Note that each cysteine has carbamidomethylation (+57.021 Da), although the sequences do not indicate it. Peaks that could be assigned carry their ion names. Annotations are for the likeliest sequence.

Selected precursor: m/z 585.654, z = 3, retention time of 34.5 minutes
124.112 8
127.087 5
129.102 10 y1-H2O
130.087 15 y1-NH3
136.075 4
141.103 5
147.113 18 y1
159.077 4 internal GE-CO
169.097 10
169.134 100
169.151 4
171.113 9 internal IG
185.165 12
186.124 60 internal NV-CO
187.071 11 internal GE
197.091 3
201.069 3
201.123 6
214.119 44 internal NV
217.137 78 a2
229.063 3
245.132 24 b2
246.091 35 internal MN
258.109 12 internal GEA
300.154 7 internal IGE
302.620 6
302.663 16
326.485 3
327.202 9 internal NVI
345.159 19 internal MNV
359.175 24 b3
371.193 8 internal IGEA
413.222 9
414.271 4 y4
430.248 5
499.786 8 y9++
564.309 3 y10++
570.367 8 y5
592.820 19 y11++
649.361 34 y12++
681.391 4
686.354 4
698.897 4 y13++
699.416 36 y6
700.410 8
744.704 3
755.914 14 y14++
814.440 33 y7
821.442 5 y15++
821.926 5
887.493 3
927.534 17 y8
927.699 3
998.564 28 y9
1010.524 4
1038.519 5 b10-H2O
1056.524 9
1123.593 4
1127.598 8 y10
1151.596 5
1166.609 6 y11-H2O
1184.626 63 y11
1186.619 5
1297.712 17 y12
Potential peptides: {"IMNVIGEAIDERGPIK": 0.99}
Formula: C76H131N21O24S; Calculated monoisotopic mass: 1753.9397 Da; Intensity explained: 73%; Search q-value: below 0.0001; From protein: ATP synthase subunit beta (EmuJ_000752000, A0A068YCF1); Species: Echinococcus multilocularis; Observed mass: 1753.940 Da; Residues the ladder does not order: G13-I15

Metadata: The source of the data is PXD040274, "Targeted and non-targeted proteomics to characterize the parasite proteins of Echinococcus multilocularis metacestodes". The analysed material came from Echinococcus multilocularis. Sample details: material: metacestode vesicle tissue; method: nanoLC C18, Q Exactive, data-dependent label-free. The digest was prepared with trypsin. Fragment ions were generated by HCD.